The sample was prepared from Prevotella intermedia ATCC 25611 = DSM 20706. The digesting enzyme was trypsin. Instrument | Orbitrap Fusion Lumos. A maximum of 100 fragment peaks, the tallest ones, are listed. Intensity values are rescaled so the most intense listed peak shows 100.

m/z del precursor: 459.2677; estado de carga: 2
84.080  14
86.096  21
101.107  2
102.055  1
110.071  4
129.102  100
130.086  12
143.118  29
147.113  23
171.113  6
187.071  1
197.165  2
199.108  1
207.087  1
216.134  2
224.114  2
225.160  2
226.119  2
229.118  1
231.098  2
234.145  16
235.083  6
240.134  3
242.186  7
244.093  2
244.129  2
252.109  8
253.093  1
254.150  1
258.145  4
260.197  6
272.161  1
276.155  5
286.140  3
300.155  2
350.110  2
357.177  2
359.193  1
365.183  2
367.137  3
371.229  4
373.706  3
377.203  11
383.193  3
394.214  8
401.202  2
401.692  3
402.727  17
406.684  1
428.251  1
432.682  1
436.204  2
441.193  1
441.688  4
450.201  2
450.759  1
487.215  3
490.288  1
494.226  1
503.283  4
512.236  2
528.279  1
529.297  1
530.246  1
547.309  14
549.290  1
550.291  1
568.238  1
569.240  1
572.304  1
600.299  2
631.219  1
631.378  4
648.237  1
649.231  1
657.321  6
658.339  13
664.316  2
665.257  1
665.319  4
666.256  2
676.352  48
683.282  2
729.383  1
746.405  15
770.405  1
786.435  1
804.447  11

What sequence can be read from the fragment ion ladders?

The precursor ion (m/z 459.2677, charge 2+) has a neutral mass of 916.521 Da.

Start at 19.018 (water plus a proton) and follow the y series from the C-terminus:
y1 147.113: +128.095 = K
y2 276.155: +129.042 = E
y3 377.203: +101.048 = T
y4 490.288: +113.085 = L/I
y5 547.309: +57.021 = G
y6 676.352: +129.043 = E
y7 804.447: +128.095 = K
Step from the last y ion to MH+: 113.08 = L/I

b ions, from the N-terminus, starting at a proton (1.007):
b2 242.186: +241.179 = tentatively K + L/I, order unknown
b3 371.229: +129.043 = E
b4 428.251: +57.022 = G

So the match is LKEGITEK, and its mass works out to 916.523 Da. Telling L from I takes more than these masses.

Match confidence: secure, 99%
Fragment assignments:
- 147.113: y1
- 276.155: y2
- 377.203: y3
- 490.288: y4
- 547.309: y5
- 676.352: y6
- 804.447: y7
- 402.727: y7²⁺
- 242.186: b2
- 371.229: b3
- 428.251: b4
- 129.102: y1-H2O
- 130.086: y1-NH3
- 258.145: y2-H2O
- 359.193: y3-H2O
- 529.297: y5-H2O
- 658.339: y6-H2O
- 786.435: y7-H2O
- 394.214: y7-NH3²⁺
- 225.160: b2-NH3
- 450.759: prec-NH3²⁺
- 254.150: internal-GIT-H2O
- 272.161: internal-GIT
- 300.155: internal-EGI
- 401.202: internal-EGIT
- 84.080: imm K-NH3
- 86.096: imm L/I
- 101.107: imm K
- 102.055: imm E
Likely interfering peptide: GIDKNEIK/2 at m/z 458.76, with b2 171.113, y2 260.197, b3 286.140, y4 503.283, b5 528.279, y5 631.378, b6 657.321, y6 746.405, b7 770.405